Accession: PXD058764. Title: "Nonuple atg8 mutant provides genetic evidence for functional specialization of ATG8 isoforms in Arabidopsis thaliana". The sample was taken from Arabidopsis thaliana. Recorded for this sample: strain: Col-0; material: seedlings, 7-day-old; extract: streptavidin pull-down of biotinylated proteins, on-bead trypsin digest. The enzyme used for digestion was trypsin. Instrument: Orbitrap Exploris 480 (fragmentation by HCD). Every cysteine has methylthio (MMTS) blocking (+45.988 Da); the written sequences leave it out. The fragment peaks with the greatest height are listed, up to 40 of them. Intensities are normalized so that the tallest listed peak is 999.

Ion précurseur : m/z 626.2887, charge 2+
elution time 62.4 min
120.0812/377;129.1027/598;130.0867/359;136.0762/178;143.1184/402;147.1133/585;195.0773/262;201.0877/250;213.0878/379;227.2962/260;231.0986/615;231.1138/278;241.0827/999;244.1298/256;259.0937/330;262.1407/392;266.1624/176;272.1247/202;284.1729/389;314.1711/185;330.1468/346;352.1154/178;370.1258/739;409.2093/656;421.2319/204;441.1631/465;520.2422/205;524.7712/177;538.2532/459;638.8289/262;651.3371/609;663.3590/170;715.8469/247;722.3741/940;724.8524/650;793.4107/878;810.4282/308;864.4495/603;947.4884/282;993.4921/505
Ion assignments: 147.1133 (y1), 262.1407 (y2), 409.2093 (y3), 538.2532 (y4), 651.3371 (y5), 722.3741 (y6), 793.4107 (y7), 864.4495 (y8), 993.4921 (y9), 259.0937 (b2), 129.1027 (y1-H2O), 130.0867 (y1-NH3), 244.1298 (y2-H2O), 520.2422 (y4-H2O), 241.0827 (b2-H2O), 370.1258 (b3-H2O), 441.1631 (b4-H2O), 231.0986 (a2), 201.0877 (EA internal), 272.1247 (EAA internal), 314.1711 (ALE internal), 120.0812 (F immonium)
Call: EEEAAALEFDK - near certain
PTMs: none
Formula: C54H82N12O22
Theoretical neutral mass: 1250.5667 Da
Bond coverage: 9 of 10
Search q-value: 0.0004
Observed mass: 1250.563 Da
Residues the ladder does not order: none